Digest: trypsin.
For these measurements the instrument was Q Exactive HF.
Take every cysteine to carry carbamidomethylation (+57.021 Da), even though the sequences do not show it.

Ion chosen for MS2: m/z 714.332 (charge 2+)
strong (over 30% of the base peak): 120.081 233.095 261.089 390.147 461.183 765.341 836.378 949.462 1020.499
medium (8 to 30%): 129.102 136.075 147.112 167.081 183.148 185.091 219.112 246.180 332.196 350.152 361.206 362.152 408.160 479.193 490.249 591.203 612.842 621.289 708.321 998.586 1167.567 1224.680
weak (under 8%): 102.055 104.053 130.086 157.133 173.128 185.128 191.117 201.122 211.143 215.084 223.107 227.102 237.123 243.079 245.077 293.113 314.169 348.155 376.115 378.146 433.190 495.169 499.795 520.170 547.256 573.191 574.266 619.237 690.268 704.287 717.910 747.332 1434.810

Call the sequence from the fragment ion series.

Precursor m/z 714.332, charge 2+, neutral mass 1426.649 Da.

The y-ion series, read from the C-terminus, with a start of 19.018 (water plus a proton):
y1 147.112: +128.094 = K
y2 246.180: +99.068 = V
y3 361.206: +115.026 = D
y4 490.249: +129.043 = E
y5 621.289: +131.040 = M
y6 708.321: +87.032 = S
y7 765.341: +57.020 = G
y8 836.378: +71.037 = A
y9 949.462: +113.084 = L/I
y10 1020.499: +71.037 = A
y11 1167.567: +147.068 = F
From the final y ion to the full peptide (MH+): 260.09 = a gap consistent with E + M

Series: b; read from: N-terminus; start: a proton (1.007):
b2 261.089: +260.082 = a gap consistent with E + M
b3 408.160: +147.071 = F
b4 479.193: +71.033 = A

These singly charged ions give only part of the sequence: (260.082 Da)FALAGSMEDVK. L stands for leucine or isoleucine, which have the same mass.

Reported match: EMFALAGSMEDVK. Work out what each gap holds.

Gap 260.082 -> EM (260.083)
Calculated mass 1426.647 Da; observed 1426.649 Da.

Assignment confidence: near certain
Fragment matches: 147.112 [y1], 246.180 [y2], 361.206 [y3], 490.249 [y4], 621.289 [y5], 708.321 [y6], 765.341 [y7], 836.378 [y8], 949.462 [y9], 1020.499 [y10], 1167.567 [y11], 261.089 [b2], 408.160 [b3], 479.193 [b4], 129.102 [y1-H2O], 130.086 [y1-NH3], 747.332 [y7-H2O], 243.079 [b2-H2O], 390.147 [b3-H2O], 461.183 [b4-H2O], 574.266 [b5-H2O], 102.055 [a1], 233.095 [a2], 157.133 [int AL-CO], 185.128 [int AL], 191.117 [int FA-CO], 219.112 [int FA], 245.077 [int ED], 332.196 [int FAL], 350.152 [int MFA], 376.115 [int MED], 104.053 [M immonium], 120.081 [F immonium]